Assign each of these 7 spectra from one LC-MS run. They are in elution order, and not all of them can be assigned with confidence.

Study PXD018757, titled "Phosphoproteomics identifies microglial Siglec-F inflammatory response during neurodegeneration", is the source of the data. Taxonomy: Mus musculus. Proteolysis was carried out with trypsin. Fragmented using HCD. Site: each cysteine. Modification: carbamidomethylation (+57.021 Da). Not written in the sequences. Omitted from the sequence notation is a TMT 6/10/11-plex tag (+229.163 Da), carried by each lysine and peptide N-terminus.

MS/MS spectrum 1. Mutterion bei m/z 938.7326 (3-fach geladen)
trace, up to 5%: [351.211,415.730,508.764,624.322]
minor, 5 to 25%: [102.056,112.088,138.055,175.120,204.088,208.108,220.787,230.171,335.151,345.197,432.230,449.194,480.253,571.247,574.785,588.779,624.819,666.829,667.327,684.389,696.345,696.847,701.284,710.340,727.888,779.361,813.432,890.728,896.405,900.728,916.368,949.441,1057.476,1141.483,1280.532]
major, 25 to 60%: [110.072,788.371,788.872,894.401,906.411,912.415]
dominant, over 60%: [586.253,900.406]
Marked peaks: 586.25 [y4+], 788.87 [b13-H3PO4++ 13C], 110.07 [Imm-H], 788.37 [b13-H3PO4++], 1141.48 [y9+], 230.17 [cleaved tag], 175.12 [y1+], 449.19 [y3+], 345.20 [b1+], 335.15 [y2+], 710.34 [b11++], 480.25 [b6++], 588.78 [b8++], 112.09 [Imm-R-NH3], 916.37 [y7+], 813.43 [b5-NH3+], 432.23 [b2+], 667.33 [b10++ 13C], 666.83 [b10++], 684.39 [b4-NH3+], 571.25 [y9++], 701.28 [y5+], 102.06 [Imm-E], 508.76 [b7++], 415.73 [b5++], 351.21 [b4++]
Peptide: DSLREEGCVGSSS(+79.97)PQNTDHNCR
Probability: 0.95
Could also be: none
Explained intensity: 54%
Cleavages seen: 16 of 21
Neutral mass: 2813.176 Da

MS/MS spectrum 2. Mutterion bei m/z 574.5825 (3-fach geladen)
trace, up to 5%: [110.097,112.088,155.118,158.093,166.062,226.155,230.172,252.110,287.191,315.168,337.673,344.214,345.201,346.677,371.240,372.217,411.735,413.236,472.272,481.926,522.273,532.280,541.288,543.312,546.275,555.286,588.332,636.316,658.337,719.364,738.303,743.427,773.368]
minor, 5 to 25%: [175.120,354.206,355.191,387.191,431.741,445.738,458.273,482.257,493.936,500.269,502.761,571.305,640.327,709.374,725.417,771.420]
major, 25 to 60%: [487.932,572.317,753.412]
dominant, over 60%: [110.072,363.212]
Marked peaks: 110.07 [Imm-H], 572.32 [y5-CH4SO+], 458.27 [y4-CH4SO+], 500.27 [b4-H3PO4+], 709.37 [y6-CH4SO+], 175.12 [y1+], 355.19 [y6-CH4SO++], 571.31 [b5-H3PO4+], 387.19 [y6++], 413.24 [b3-H3PO4+], 158.09 [y1-NH3+], 636.32 [y5+], 371.24 [y3-CH4SO+], 315.17 [internal NSL], 773.37 [y6+], 738.30 [b6-H3PO4+], 230.17 [cleaved tag], 112.09 [Imm-R-NH3], 344.21 [b2+], 287.19 [b1+], 522.27 [y4+]
Peptide: GGS(+79.97)SAS(+79.97)LHNSLM(+15.99)R
Probability: 0.80
Could also be: GGSS(+79.97)AS(+79.97)LHNSLM(+15.99)R - 0.15
Neutral mass: 1720.726 Da

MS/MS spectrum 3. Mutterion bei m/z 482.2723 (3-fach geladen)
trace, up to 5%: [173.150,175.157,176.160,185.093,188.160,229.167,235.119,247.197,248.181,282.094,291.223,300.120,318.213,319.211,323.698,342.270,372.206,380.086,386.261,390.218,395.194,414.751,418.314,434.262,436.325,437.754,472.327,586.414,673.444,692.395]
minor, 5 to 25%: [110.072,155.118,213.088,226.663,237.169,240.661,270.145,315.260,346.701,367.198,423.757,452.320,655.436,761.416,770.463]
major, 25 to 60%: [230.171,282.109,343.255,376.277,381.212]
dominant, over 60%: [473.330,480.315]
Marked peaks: 473.33 [y2+], 480.32 [b2+], 343.26 [b1+], 230.17 [cleaved tag], 381.21 [b5-H3PO4++], 376.28 [y1+], 110.07 [Imm-H], 315.26 [a1+], 346.70 [b4++], 452.32 [a2+], 213.09 [internal PD], 237.17 [y2++], 761.42 [b5-H3PO4+], 770.46 [y5-H3PO4+], 240.66 [b2++], 655.44 [y4-H3PO4+], 185.09 [internal PD-CO], 586.41 [y3+], 380.09 [internal PDS(+79.97)], 692.40 [b4+], 434.26 [y6-H3PO4++], 437.75 [b6-H3PO4++], 235.12 [internal HP]
Peptide: IHPDS(+79.97)LPK
Probability: 0.99
Could also be: none
Explained intensity: 80%
Cleavages seen: 6 of 7
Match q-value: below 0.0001
Neutral mass: 1443.795 Da

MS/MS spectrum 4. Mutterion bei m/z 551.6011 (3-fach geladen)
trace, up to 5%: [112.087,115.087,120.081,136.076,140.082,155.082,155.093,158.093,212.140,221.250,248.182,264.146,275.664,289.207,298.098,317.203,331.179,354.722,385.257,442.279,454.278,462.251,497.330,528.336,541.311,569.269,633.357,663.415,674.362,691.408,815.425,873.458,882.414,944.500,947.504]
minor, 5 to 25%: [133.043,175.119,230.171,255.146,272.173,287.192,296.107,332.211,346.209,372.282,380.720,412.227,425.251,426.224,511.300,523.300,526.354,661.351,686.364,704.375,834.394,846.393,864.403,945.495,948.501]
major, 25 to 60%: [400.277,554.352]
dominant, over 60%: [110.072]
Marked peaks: 110.07 [Imm-H], 554.35 [b4+], 400.28 [b2+], 175.12 [y1+], 255.15 [y2-NH3+], 372.28 [a2+], 230.17 [cleaved tag], 346.21 [b5++], 133.04 [Imm-C(cam)], 287.19 [b1+], 272.17 [y2+], 704.38 [y6-H3PO4+], 864.40 [y7-H3PO4+], 426.22 [b6++], 526.35 [a4+], 541.31 [y5-H3PO4+], 158.09 [y1-NH3+], 691.41 [b5+], 663.42 [a5+], 454.28 [y4-H3PO4+], 385.26 [y3+], 497.33 [b3+], 155.08 [internal PG], 112.09 [Imm-R-NH3], 136.08 [Imm-Y], 298.10 [internal HC]
Peptide: GIPGHCYSS(+79.97)LPR
Probability: 0.70
Could also be: GIPGHCYS(+79.97)SLPR - 0.25
Neutral mass: 1651.781 Da

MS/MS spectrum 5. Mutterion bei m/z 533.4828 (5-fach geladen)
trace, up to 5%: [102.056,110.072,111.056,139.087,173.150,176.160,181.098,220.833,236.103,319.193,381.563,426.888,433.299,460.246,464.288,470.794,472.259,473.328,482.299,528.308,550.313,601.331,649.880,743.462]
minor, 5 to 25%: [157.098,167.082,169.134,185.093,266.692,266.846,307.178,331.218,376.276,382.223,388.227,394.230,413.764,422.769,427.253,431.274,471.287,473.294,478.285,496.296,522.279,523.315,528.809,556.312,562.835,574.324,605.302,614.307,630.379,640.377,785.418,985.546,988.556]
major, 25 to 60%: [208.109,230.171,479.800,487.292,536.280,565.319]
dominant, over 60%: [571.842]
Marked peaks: 571.84 [y8++], 487.29 [b5-H3PO4++], 479.80 [y6++], 536.28 [b5++], 230.17 [cleaved tag], 157.10 [internal PS-CO], 523.32 [y7++], 266.69 [y2++], 376.28 [y1+], 614.31 [b7-H3PO4++], 422.77 [b4-H3PO4++], 562.84 [y8-H2O++], 185.09 [internal PS], 471.29 [y6-NH3++], 630.38 [y3-NH3+], 167.08 [internal PS-H2O], 431.27 [y5++], 331.22 [b1+], 102.06 [Imm-E], 381.56 [y8+++], 470.79 [y6-H2O++], 743.46 [y4-NH3+]
Peptide: TS(+79.97)SKESS(+79.97)PVPSPTLDRK
Probability: 0.50
Could also be: TSS(+79.97)KESS(+79.97)PVPSPTLDRK - 0.30; TS(+79.97)SKES(+79.97)SPVPSPTLDRK - 0.10; TSS(+79.97)KES(+79.97)SPVPSPTLDRK - 0.05
Neutral mass: 2662.378 Da

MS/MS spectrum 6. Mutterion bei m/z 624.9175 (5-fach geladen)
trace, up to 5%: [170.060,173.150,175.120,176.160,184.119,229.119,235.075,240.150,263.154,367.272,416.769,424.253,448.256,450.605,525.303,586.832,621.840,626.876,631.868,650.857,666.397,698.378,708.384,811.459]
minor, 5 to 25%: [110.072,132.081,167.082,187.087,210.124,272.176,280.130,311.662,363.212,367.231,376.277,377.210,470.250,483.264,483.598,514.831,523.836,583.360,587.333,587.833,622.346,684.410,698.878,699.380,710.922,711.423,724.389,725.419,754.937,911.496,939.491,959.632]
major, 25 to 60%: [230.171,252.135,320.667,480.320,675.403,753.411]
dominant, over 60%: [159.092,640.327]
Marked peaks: 159.09 [Imm-W], 640.33 [b4+], 753.41 [b5+], 320.67 [b4++], 675.40 [y8-H3PO4++], 480.32 [y4++], 230.17 [cleaved tag], 110.07 [Imm-H], 583.36 [y6-H3PO4++], 514.83 [y5-H3PO4++], 724.39 [y8++], 376.28 [y1+], 959.63 [y4+], 939.49 [b6+], 367.23 [b1+], 483.60 [y8+++ 13C], 711.42 [y9-H3PO4++ 13C], 710.92 [y9-H3PO4++], 470.25 [b6++], 911.50 [a6+], 725.42 [a5+], 483.26 [y8+++], 377.21 [b5++], 311.66 [b4-H2O++], 229.12 [internal DL], 367.27 [y2++], 626.88 [y7-H3PO4++], 811.46 [y11-H3PO4++], 424.25 [b2+], 525.30 [b3+], 235.08 [internal SM(+15.99)], 184.12 [b1++], 263.15 [b3++]
Peptide: HGTDLWIDSM(+15.99)NSAPSHS(+79.97)PEKK
Probability: 0.98
Could also be: none
Explained intensity: 73%
Cleavages seen: 10 of 20
Neutral mass: 3119.551 Da

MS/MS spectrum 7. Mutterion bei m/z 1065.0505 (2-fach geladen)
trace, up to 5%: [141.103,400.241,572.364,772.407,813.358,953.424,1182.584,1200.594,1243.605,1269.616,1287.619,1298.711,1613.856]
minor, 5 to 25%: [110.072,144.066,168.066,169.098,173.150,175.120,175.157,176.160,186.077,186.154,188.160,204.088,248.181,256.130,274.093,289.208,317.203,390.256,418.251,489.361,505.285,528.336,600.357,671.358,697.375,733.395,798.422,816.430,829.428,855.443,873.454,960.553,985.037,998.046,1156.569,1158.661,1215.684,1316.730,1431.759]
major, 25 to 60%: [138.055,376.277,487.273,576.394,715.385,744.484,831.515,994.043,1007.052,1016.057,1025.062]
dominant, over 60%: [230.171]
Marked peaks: 230.17 [cleaved tag], 376.28 [y1+], 744.48 [y5+], 1016.06 [parent-H3PO4++], 487.27 [b3-H3PO4+], 831.52 [y6+], 576.39 [y3+], 715.39 [b5-H3PO4+], 317.20 [b1+], 1316.73 [y11+], 489.36 [y2+], 1158.66 [y9+], 1215.68 [y10+], 418.25 [b2+], 600.36 [b4-H3PO4+], 1431.76 [y12+], 873.45 [b7-H3PO4+], 289.21 [a1+], 390.26 [a2+], 256.13 [internal TGP], 816.43 [b6-H3PO4+], 169.10 [internal PA], 960.55 [y7+], 400.24 [b2-H2O+], 1298.71 [y11-H2O+], 813.36 [b5+], 1613.86 [y14-H3PO4+], 1287.62 [b11-H3PO4+], 141.10 [internal PA-CO], 1200.59 [b10-H3PO4+], 953.42 [b7-H2O+]
Peptide: STS(+79.97)IDTGPTESPASLK
Probability: 0.95
Could also be: none
Explained intensity: 61%
Cleavages seen: 12 of 15
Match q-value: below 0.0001
Neutral mass: 2128.086 Da